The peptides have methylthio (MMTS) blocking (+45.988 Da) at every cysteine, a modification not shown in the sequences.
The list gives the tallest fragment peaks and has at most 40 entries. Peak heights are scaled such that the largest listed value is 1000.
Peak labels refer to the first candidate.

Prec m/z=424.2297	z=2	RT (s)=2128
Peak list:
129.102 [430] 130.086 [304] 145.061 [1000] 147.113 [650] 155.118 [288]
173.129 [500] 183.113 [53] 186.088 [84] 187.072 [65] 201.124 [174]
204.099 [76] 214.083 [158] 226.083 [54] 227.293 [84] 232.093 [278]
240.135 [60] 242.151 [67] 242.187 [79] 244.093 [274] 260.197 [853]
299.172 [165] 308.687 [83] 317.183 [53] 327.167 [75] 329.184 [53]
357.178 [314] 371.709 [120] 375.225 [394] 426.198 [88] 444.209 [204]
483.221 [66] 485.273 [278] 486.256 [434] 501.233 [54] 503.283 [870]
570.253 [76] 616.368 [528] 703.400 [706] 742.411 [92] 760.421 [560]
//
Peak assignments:
147.113  y1
260.197  y2
375.225  y3
503.283  y4
616.368  y5
308.687  y5 2+
703.400  y6
760.421  y7
145.061  b2
232.093  b3
129.102  y1-H2O
130.086  y1-NH3
242.187  y2-H2O
485.273  y4-H2O
486.256  y4-NH3
742.411  y7-H2O
371.709  y7-H2O 2+
214.083  b3-H2O
327.167  b4-H2O
570.253  b6-H2O
204.099  a3
173.129  int. SI-CO
183.113  int. SI-H2O
201.124  int. SI
242.151  int. IQ
244.093  int. QD
329.184  int. SIQ
357.178  int. IQD
444.209  int. SIQD
Best match: SGSIQDLK, probability 99%
PTMs: none; Formula: C35H62N10O14; Mass error: +0.2 ppm; Share of listed intensity explained: 90%; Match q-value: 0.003; Neutral mass: 846.445 Da; Residues whose order the peaks leave open: none

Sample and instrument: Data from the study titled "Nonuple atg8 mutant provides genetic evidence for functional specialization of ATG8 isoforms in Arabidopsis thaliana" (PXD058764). Taxon: Arabidopsis thaliana. Experimental condition: strain: Col-0; material: seedlings, 7-day-old; extract: streptavidin pull-down of biotinylated proteins, on-bead trypsin digest. The protein sample was treated with trypsin for digestion. Fragment spectra were generated by HCD and measured on Orbitrap Exploris 480.